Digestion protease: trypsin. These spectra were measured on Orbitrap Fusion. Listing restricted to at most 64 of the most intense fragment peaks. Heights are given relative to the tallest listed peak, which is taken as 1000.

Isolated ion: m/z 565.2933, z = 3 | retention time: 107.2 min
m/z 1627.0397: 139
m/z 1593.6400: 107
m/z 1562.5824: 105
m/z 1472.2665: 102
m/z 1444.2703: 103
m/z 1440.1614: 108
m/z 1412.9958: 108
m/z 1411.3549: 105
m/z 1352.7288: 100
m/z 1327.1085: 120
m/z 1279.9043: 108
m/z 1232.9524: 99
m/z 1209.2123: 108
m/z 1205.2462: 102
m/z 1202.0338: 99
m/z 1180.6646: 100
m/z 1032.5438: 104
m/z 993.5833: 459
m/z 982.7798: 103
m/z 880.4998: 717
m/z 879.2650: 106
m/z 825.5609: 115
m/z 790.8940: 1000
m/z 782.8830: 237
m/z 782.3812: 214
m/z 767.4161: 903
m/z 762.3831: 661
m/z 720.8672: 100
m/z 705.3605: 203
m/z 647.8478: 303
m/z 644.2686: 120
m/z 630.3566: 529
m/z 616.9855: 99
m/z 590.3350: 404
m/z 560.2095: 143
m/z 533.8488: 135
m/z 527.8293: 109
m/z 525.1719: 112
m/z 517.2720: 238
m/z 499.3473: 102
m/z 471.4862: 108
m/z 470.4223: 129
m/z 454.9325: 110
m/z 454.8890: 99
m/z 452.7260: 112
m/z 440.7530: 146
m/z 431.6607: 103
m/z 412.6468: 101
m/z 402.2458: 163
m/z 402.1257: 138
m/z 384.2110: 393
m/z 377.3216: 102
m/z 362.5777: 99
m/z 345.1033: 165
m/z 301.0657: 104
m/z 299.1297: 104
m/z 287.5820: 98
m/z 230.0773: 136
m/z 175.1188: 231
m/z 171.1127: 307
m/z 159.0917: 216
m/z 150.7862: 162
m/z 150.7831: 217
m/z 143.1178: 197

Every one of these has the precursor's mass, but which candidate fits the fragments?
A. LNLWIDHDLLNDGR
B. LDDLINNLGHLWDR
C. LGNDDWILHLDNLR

C, LGNDDWILHLDNLR. Matched ions (b and y): 2 for A, 2 for B and 15 for C.

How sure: 0.99
Fragment annotation:
a2 143.1178
W immonium 159.0917
b2 171.1127
y1 175.1188
ND internal 230.0773
NDD internal 345.1033
y6++ 384.2110
GNDD internal 402.1257
y3 402.2458
y7++ 440.7530
y4 517.2720
y9++ 590.3350
y5 630.3566
y10++ 647.8478
y11++ 705.3605
y12++ 762.3831
y6 767.4161
y13-NH3++ 782.3812
y13-NH3++ isotope 782.8830
y13++ 790.8940
y7 880.4998
y8 993.5833